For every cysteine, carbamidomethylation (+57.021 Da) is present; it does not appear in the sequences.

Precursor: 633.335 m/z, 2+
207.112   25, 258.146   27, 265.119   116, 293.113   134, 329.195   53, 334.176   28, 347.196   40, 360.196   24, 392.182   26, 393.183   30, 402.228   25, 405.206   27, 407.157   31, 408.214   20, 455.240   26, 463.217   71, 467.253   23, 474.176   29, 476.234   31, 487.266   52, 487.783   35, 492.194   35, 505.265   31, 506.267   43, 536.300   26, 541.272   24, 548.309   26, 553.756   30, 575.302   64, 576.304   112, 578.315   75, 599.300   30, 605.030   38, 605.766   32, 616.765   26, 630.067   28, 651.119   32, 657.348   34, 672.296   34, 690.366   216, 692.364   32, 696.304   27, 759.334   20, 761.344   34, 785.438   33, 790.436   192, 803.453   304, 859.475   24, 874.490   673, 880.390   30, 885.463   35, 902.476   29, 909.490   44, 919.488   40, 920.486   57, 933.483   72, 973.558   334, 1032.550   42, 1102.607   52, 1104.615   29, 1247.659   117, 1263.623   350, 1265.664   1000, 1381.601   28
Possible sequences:
1. YEVAIK(+86.04)EEAK	90%
Modified residues: hydroxyisobutyrylation on K6
Calculated monoisotopic mass: 1264.6551 Da
Intensity explained: 63%
Backbone bonds with an ion: 7 of 9
Organism: Mus musculus
Peptide ends: one end was not made by the enzyme
Order taken from the database: E8-K10
Ions assigned: [(347.196, "y_3 +EAK"), (476.234, "y_4 +E"), (690.366, "y_5 +K(+86.04)"), (803.453, "y_6 +I"), (402.228, "y_6++"), (874.490, "y_7 +A"), (973.558, "y_8 +V"), (1102.607, "y_9 +E"), (293.113, "b_2 +YE"), (392.182, "b_3 +V"), (463.217, "b_4 +A"), (576.304, "b_5 +I"), (790.436, "b_6 +K(+86.04)"), (919.488, "b_7 +E"), (785.438, "y_6-H2O"), (265.119, "a_2"), (548.309, "a_5"), (1265.664, "precursor")]

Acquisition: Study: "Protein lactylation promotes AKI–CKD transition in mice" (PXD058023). The origin of the sample is Mus musculus. Recorded for this sample: material: kidney. The proteins had been digested by trypsin. Acquired on timsTOF Pro. These are deconvoluted peaks, so an ion of higher charge, the precursor included, can appear at its 1+ m/z.